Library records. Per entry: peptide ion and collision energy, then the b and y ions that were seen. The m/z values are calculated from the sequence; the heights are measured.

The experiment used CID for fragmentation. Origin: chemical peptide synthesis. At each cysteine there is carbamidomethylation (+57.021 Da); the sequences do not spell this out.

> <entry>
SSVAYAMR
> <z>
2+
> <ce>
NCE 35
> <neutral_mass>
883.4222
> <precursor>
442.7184
#	peak_mz	abundance	annotation
1	175.071	0.28	b2
2	175.119	0.28	y1
3	274.140	0.21	b3
4	306.152	0.12	y5^2+
5	306.159	0.12	y2
6	345.177	0.36	b4
7	355.686	0.32	y6^2+
8	377.197	0.42	y3
9	399.202	0.32	y7^2+
10	508.240	0.15	b5
11	540.260	0.79	y4
12	579.277	0.11	b6
13	611.297	1.00	y5
14	710.318	0.54	b7
15	710.365	0.54	y6
16	797.397	0.02	y7

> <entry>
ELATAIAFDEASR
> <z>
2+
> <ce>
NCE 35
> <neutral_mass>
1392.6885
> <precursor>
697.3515
#	peak_mz	abundance	annotation
1	243.134	0.02	b2
2	262.151	0.04	y2
3	314.171	0.03	b3
4	333.188	0.03	y3
5	362.667	0.01	y6^2+
6	398.185	0.01	y7^2+
7	415.219	0.03	b4
8	454.727	0.01	y8^2+
9	462.231	0.07	y4
10	486.256	0.12	b5
11	490.246	0.01	y9^2+
12	540.770	0.01	y10^2+
13	576.288	0.02	y11^2+
14	577.258	0.25	y5
15	599.340	0.21	b6
16	632.830	0.01	y12^2+
17	670.377	0.14	b7
18	724.326	0.57	y6
19	795.363	1.00	y7
20	817.445	0.07	b8
21	908.447	0.54	y8
22	932.472	0.04	b9
23	979.484	0.20	y9
24	1061.515	0.03	b10
25	1080.532	0.14	y10
26	1132.552	0.05	b11
27	1151.569	0.09	y11
28	1219.584	0.02	b12
29	1264.653	0.01	y12

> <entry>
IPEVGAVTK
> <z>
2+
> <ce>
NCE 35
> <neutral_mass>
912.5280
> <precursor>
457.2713
#	peak_mz	abundance	annotation
1	147.113	0.01	y1
2	211.144	0.03	b2
3	238.147	0.01	y5^2+
4	248.160	0.01	y2
5	287.682	0.01	y6^2+
6	340.187	0.02	b3
7	347.229	0.01	y3
8	352.203	0.01	y7^2+
9	400.729	1.00	y8^2+
10	418.266	0.01	y4
11	439.255	0.03	b4
12	475.287	0.05	y5
13	496.277	0.01	b5
14	567.314	0.01	b6
15	574.356	0.07	y6
16	666.382	0.01	b7
17	703.398	0.15	y7
18	767.430	0.01	b8
19	800.451	0.13	y8

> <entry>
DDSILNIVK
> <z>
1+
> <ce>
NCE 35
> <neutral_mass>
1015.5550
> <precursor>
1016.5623
#	peak_mz	abundance	annotation
1	318.093	0.03	b3
2	359.265	0.05	y3
3	431.177	0.09	b4
4	473.308	0.20	y4
5	544.261	0.12	b5
6	586.392	0.21	y5
7	658.304	0.24	b6
8	699.476	0.05	y6
9	771.388	0.85	b7
10	786.508	1.00	y7
11	870.457	0.26	b8
12	901.535	0.51	y8

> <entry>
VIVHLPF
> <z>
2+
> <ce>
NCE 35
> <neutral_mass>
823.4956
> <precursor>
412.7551
#	peak_mz	abundance	annotation
1	166.086	0.05	y1
2	213.160	0.23	b2
3	225.147	0.01	b4^2+
4	257.145	0.01	y4^2+
5	263.139	0.78	y2
6	281.689	0.01	b5^2+
7	306.679	0.01	y5^2+
8	312.228	0.01	b3
9	330.216	0.26	b6^2+
10	363.221	0.05	y6^2+
11	376.223	0.11	y3
12	449.287	0.10	b4
13	513.282	0.04	y4
14	562.371	0.88	b5
15	612.350	1.00	y5
16	659.424	0.07	b6
17	725.434	0.09	y6

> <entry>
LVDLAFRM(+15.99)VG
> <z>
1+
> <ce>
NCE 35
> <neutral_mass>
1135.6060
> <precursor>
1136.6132
#	peak_mz	abundance	annotation
1	328.187	0.01	b3
2	441.271	0.01	b4
3	478.244	0.01	y4
4	512.308	0.02	b5
5	625.313	0.01	y5
6	659.376	0.03	b6
7	696.350	0.01	y6
8	809.434	1.00	y7
9	815.477	0.27	b7
10	924.461	0.05	y8
11	962.513	0.04	b8
12	1023.529	0.01	y9
13	1061.581	0.11	b9

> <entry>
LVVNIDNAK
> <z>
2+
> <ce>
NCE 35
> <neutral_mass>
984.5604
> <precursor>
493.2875
#	peak_mz	abundance	annotation
1	147.113	0.01	y1
2	213.160	0.28	b2
3	218.150	0.01	y2
4	280.656	0.01	y5^2+
5	312.228	0.07	b3
6	332.193	0.03	y3
7	387.211	0.14	y7^2+
8	426.271	0.03	b4
9	436.745	0.08	y8^2+
10	447.220	0.16	y4
11	539.355	0.06	b5
12	560.304	0.07	y5
13	654.382	0.02	b6
14	674.347	0.28	y6
15	768.425	0.01	b7
16	773.415	1.00	y7
17	839.462	0.07	b8
18	872.484	0.02	y8

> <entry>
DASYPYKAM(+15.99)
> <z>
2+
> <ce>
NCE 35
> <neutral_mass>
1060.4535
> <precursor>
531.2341
#	peak_mz	abundance	annotation
1	166.053	0.05	y1
2	187.071	0.06	b2
3	237.090	0.03	y2
4	264.628	0.01	y4^2+
5	274.103	0.07	b3
6	313.154	0.07	y5^2+
7	365.185	0.02	y3
8	394.686	0.07	y6^2+
9	413.193	0.02	b7^2+
10	437.167	0.16	b4
11	438.202	0.08	y7^2+
12	448.711	0.05	b8^2+
13	473.721	0.05	y8^2+
14	528.249	0.01	y4
15	625.301	1.00	y5
16	697.283	0.03	b6
17	788.365	0.12	y6
18	825.378	0.03	b7
19	875.397	0.07	y7
20	896.415	0.05	b8
21	946.434	0.01	y8

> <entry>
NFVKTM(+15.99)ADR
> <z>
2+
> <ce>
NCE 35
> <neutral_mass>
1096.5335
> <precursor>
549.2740
#	peak_mz	abundance	annotation
1	175.119	0.17	y1
2	245.145	0.08	b4^2+
3	262.119	0.37	b2
4	290.146	0.03	y2
5	361.183	0.68	y3
6	361.187	0.68	b3
7	369.184	0.10	y6^2+
8	369.186	0.10	b6^2+
9	404.705	0.01	b7^2+
10	418.718	0.52	y7^2+
11	462.218	0.04	b8^2+
12	489.282	0.03	b4
13	492.253	0.18	y8^2+
14	590.330	0.06	b5
15	609.266	0.84	y5
16	737.361	1.00	y6
17	737.365	1.00	b6
18	808.402	0.01	b7
19	836.429	0.52	y7
20	923.429	0.23	b8
21	983.498	0.01	y8

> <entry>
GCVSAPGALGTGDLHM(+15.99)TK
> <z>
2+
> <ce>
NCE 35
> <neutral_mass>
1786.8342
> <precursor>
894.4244
#	peak_mz	abundance	annotation
1	248.160	0.01	y2
2	317.128	0.02	b3
3	395.196	0.03	y3
4	404.160	0.01	b4
5	475.197	0.06	b5
6	488.232	0.01	y9^2+
7	532.255	0.04	y4
8	544.774	0.01	y10^2+
9	572.250	0.01	b6
10	580.292	0.01	y11^2+
11	608.803	0.01	y12^2+
12	629.271	0.01	b7
13	645.339	0.10	y5
14	657.330	0.44	y13^2+
15	692.848	0.12	y14^2+
16	697.330	0.01	b15^2+
17	700.308	0.04	b8
18	736.364	0.12	y15^2+
19	760.366	0.02	y6
20	770.848	0.02	b16^2+
21	785.898	0.08	y16^2+
22	813.392	0.09	b9
23	817.387	0.09	y7
24	821.372	0.02	b17^2+
25	865.914	0.01	y17^2+
26	870.414	0.02	b10
27	918.435	0.05	y8
28	971.461	0.03	b11
29	975.456	0.31	y9
30	1028.483	0.01	b12
31	1088.541	0.18	y10
32	1143.510	0.04	b13
33	1159.578	0.04	y11
34	1216.599	0.06	y12
35	1256.594	0.02	b14
36	1313.652	1.00	y13
37	1384.689	0.06	y14
38	1393.653	0.05	b15
39	1471.721	0.06	y15
40	1540.688	0.02	b16
41	1570.789	0.01	y16
42	1641.736	0.01	b17